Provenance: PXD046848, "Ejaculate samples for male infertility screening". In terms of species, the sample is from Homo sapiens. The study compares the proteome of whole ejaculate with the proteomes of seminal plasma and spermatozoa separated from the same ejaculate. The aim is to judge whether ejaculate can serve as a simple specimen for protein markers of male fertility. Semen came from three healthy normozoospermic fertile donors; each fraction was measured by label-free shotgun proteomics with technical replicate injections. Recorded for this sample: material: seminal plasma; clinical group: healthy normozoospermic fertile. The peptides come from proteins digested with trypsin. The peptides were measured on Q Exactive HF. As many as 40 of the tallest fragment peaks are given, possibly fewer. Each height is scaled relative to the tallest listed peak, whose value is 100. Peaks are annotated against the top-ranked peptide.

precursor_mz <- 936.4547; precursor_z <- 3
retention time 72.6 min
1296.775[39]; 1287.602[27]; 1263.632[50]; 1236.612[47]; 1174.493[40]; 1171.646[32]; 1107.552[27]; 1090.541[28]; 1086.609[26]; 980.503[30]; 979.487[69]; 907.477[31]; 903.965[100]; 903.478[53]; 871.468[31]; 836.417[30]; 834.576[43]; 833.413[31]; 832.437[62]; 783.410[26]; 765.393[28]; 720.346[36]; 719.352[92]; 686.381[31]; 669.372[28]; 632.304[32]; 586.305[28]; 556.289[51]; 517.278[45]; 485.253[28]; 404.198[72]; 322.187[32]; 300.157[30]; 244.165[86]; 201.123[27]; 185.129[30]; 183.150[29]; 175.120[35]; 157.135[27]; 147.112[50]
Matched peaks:
ion	m/z
y1 +K	147.112
y2 +P	244.165
y3 +C[Carbamidomethyl]	404.198
y4 +I	517.278
y5 +D	632.304
y6 +S	719.352
y7 +I	832.437
y8 +F	979.487
y9 +Q	1107.552
y10 +E	1236.612
b2 +AI	185.129
b3 +H	322.187
b4 +Y	485.253
b5 +A	556.289
b6 +L	669.372
b7 +N	783.410
b10 +C[Propionamide]C[Carbamidomethyl]G	1174.493
b11 +L	1287.602
y9-NH3	1090.541
b7-H2O	765.393
a2	157.135
IS internal	201.123
Call: AIHYALNC[Propionamide]C[Carbamidomethyl]GLAGGVEQFISDIC[Carbamidomethyl]PK - 0.70; or something unlisted - 0.30